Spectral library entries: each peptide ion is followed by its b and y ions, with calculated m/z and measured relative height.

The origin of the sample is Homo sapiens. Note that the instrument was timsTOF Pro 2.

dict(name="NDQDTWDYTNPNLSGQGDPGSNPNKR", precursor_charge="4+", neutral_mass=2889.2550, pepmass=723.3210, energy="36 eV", mz=np.array([358.136,435.233,473.163,492.746,514.310,521.257,574.210,613.797,628.353,657.313,713.855,715.385,760.290,770.877,772.406,819.403,869.459,875.317,876.425,926.948,984.486,1038.380,1041.507,1065.994,1139.428,1253.471]), I=np.array([75,93,53,72,46,60,73,63,35,64,93,89,33,67,32,100,74,42,49,68,51,61,50,61,61,37]), ann=["b3","y8 2+","b4","y9 2+","y4","y10 2+","b5","y12 2+","y5","y13 2+","y14 2+","y6","b6","y15 2+","y7","y16 2+","y8","b7","y17 2+","y18 2+","y9","b8","y10","y20 2+","b9","b10"])

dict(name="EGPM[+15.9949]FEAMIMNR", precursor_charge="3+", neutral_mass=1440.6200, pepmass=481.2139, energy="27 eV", mz=np.array([289.162,420.202,533.286,578.228,664.327,707.271,735.364,778.308,864.407,909.348]), I=np.array([47,100,60,38,51,67,32,28,17,21]), ann=["y2","y3","y4","b5","y5","b6","y6","b7","y7","b8"])

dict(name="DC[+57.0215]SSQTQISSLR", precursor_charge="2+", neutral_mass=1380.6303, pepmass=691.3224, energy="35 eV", mz=np.array([276.065,375.235,462.267,575.351,804.457,932.516,1019.548,1106.580]), I=np.array([63,85,76,66,42,70,48,100]), ann=["b2","y3","y4","y5","y7","y8","y9","y10"])

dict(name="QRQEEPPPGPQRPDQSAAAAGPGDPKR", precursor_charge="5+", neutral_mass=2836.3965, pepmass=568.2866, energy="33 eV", mz=np.array([285.167,286.661,335.188,363.698,384.685,400.267,413.226,433.212,434.735,515.294,542.268,572.315,669.368,671.311,726.389,749.381,768.363,797.426,868.464,909.964,938.475,939.501,987.001,1010.538,1097.570]), I=np.array([40,29,80,37,33,23,31,43,33,17,43,53,63,100,58,12,20,39,30,28,31,17,2,14,18]), ann=["b2","y5 2+","y6 2+","y7 2+","b6 2+","y3","b3","b7 2+","y9 2+","y4","b4","y5","y6","b5","y7","b13 2+","b6","y8","y9","y18 2+","y19 2+","y10","y20 2+","y11","y12"])

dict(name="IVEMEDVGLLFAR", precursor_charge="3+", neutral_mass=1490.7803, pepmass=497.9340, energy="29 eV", mz=np.array([342.202,393.224,506.309,619.393,676.414,717.312]), I=np.array([62,100,78,41,33,70]), ann=["b3","y3","y4","y5","y6","b6"])